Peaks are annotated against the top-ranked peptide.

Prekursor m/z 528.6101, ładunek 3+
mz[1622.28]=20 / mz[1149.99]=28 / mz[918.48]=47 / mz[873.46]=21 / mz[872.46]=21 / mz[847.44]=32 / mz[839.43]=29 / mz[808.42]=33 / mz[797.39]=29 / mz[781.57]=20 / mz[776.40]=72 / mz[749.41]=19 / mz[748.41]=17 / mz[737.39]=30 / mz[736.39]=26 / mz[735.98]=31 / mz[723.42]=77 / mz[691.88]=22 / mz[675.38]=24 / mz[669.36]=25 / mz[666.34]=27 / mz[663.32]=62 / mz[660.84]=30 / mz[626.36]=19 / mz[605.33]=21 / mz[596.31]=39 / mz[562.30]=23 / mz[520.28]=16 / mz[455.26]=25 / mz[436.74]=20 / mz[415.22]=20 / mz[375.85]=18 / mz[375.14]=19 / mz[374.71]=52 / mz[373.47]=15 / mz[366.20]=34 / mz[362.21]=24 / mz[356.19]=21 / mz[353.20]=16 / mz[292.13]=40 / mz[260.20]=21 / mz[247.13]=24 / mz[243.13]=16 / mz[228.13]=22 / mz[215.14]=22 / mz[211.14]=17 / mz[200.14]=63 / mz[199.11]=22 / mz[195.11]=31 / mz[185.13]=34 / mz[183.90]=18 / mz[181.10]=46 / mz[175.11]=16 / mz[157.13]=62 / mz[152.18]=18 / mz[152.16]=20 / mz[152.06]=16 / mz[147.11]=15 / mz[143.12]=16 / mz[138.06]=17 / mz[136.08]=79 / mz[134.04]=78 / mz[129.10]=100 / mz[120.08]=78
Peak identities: 134.04 (y(1)); 247.13 (y(2)); 666.34 (y(5)); 737.39 (y(6)); 808.42 (y(7)); 691.88 (y(12)++); 663.32 (b(6)); 776.40 (b(7)); 847.44 (b(8)); 918.48 (b(9)); 605.33 (b(11)++); 669.36 (b(12)++); 415.22 (b(8)-H2O++); 596.31 (b(11)-H2O++); 660.84 (b(12)-NH3++); 748.41 (a(7)); 120.08 (imm(F)); 136.08 (imm(Y))
Leading candidate: SNTRFGIAAKYQID (0.99)
Modifications: none
Calculated monoisotopic mass: 1582.8104 Da
Explained intensity: 37%
Organism: Homo sapiens
Residues whose order the peaks leave open: S1-N2, T3-G6, K10-Y11

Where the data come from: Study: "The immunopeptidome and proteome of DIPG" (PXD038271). The biological material was derived from Homo sapiens. Sample details: strain: SU-DIPG27; material: cultured cells; health: diffuse intrinsic pontine glioma; medium: tumor stem medium; extract: HLA-A2 peptide pull-down (BB7.2); method: Q Exactive Plus, nanoLC-MS/MS DDA. Which protease was used? None; the peptides were measured undigested. The method of fragmentation was HCD.